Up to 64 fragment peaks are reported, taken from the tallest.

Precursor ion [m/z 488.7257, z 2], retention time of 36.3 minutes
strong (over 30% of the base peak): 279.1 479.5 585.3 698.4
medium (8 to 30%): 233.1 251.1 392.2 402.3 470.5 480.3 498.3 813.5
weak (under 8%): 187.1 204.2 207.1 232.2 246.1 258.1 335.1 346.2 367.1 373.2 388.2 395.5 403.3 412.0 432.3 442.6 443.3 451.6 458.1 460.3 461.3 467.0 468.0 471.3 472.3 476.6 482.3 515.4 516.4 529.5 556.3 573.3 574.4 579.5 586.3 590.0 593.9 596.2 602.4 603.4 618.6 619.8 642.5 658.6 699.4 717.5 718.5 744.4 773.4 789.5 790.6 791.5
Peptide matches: {"YDISYMGK": "very high"}
Chemical formula: C44H65N9O14S; Calculated mass: 975.4372 Da; Intensity explained: 51%; Bonds covered: 6 of 7; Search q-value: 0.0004; Observed mass: 975.437 Da; Residues the ladder does not order: G7-K8
Peak labels:
204.2	y2
251.1	a2
279.1	b2
335.1	y3
392.2	b3
461.3	b4-H2O
498.3	y4
585.3	y5
586.3	y5 isotope
642.5	b5
698.4	y6
699.4	y6 isotope
773.4	b6
813.5	y7

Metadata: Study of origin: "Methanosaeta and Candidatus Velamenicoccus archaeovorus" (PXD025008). Recorded for this sample: run type: fraction series; organism: Methanosaeta and Candidatus Velamenicoccus archaeovorus (enrichment culture); material: cells; medium: methanogenic medium with limonene as carbon source; fraction: gel slice 10. Peptides were produced with trypsin as the protease. The peptide ions were fragmented by CID; the mass spectrometer was LTQ Orbitrap Velos. Fragment tolerance: 0.5 m/z.